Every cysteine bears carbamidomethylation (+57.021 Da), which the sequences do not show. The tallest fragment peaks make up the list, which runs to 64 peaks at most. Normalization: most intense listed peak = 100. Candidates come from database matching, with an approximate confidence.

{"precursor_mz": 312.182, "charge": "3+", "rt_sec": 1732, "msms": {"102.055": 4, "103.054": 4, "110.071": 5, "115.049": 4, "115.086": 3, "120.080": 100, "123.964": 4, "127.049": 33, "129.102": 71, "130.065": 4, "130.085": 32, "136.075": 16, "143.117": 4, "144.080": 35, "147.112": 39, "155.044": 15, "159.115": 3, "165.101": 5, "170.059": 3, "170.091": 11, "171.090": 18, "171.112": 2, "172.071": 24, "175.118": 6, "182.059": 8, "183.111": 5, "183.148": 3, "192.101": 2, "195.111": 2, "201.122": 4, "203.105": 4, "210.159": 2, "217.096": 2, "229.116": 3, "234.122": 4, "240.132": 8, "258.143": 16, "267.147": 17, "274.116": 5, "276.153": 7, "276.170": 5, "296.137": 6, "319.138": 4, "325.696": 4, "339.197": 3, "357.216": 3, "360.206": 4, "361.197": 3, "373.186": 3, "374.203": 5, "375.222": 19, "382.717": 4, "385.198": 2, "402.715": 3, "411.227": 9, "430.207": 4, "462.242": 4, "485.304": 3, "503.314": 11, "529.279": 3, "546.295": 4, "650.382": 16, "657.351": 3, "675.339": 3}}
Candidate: KEVGNFIK
Chance of being right: 85%
Alternatives: none in contention
Formula: C43H71N11O12 | Calculated mass: 933.5284 Da | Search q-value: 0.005
Annotation:
* 147.112 = y1
* 339.197 = y6^2
* 258.143 = b2
* 357.216 = b3
* 675.339 = b6
* 129.102 = y1-H2O
* 130.085 = y1-NH3
* 240.132 = b2-H2O
* 319.138 = int GNF
* 102.055 = imm(E)
* 120.080 = imm(F)

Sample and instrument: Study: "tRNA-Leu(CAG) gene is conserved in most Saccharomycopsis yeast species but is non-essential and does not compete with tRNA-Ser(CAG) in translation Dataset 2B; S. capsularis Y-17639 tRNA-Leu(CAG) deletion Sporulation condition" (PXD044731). The sample originates from Saccharomycopsis capsularis. Conditions of this sample: strain: NRRL Y-17639; genotype: tRNA-Leu(CAG) deletion; material: cells; treatment: sporulation condition; medium: YM agar; time: 24 days at 25 °C. Proteolysis was carried out with trypsin. Fragmentation by HCD; spectra measured on Q Exactive.